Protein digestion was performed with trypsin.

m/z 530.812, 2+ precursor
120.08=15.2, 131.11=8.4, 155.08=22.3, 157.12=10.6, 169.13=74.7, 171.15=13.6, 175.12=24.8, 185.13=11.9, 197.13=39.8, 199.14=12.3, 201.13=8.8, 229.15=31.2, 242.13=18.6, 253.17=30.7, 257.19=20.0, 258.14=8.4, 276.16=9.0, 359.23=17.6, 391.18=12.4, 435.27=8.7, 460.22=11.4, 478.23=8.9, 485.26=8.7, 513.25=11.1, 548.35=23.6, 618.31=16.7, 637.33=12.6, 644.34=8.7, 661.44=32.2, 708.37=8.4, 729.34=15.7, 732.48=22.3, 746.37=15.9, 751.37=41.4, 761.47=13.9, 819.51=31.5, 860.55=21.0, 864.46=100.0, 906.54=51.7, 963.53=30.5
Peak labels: 906.54 is y8; 661.44 is y5; 819.51 is y7; 175.12 is y1; 548.35 is y4; 155.08 is b2; 732.48 is y6; 120.08 is F immonium; 435.27 is y3
Potential peptides:
#1 GPSSALLFLR [99%]
PTMs: none
Elemental formula: C49H81N13O13
Bond coverage: 7 of 9
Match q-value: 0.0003